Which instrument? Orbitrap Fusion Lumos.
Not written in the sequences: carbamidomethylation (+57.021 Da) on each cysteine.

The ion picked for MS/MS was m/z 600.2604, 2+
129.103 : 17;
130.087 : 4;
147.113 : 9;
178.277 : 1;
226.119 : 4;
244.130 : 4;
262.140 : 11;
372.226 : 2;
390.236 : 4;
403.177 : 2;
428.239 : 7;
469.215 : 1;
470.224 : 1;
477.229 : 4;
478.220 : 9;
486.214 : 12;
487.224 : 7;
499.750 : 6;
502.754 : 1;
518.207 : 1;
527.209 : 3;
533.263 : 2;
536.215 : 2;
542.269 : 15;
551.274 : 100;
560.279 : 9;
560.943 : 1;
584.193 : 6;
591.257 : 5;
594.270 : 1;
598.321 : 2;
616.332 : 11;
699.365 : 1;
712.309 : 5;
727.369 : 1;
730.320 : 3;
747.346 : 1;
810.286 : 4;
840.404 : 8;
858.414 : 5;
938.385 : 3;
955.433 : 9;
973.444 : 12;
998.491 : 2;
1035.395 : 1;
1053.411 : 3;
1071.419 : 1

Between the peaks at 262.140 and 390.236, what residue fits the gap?
The spacing of 128.096 matches lysine (K), whose residue mass is 128.095.

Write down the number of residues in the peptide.
Length: 9 residues.

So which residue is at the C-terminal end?
Lysine, K.

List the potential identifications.
MDRT[Phospho]PEKDK (secure)

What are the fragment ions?
129.103: y_1-18, 130.087: y_1-17, 147.113: y_1, 244.130: y_2-18, 262.140: y_2, 372.226: y_3-18, 390.236: y_3, 403.177: b_3, 428.239: y_7-98^2, 470.224: int PEKD, 477.229: y_7^2, 478.220: b_8-98^2, 486.214: b_4-98, 487.224: b_4-98 isotope, 518.207: b_8-18^2, 527.209: b_8^2, 536.215: int T[Phospho]PEK, 551.274: parent-98^2, 584.193: b_4, 591.257: parent-18^2, 598.321: y_5-18, 616.332: y_5, 699.365: y_6-98, 712.309: b_6-98, 810.286: b_6, 840.404: b_7-98, 938.385: b_7, 955.433: b_8-98, 1035.395: b_8-18, 1053.411: b_8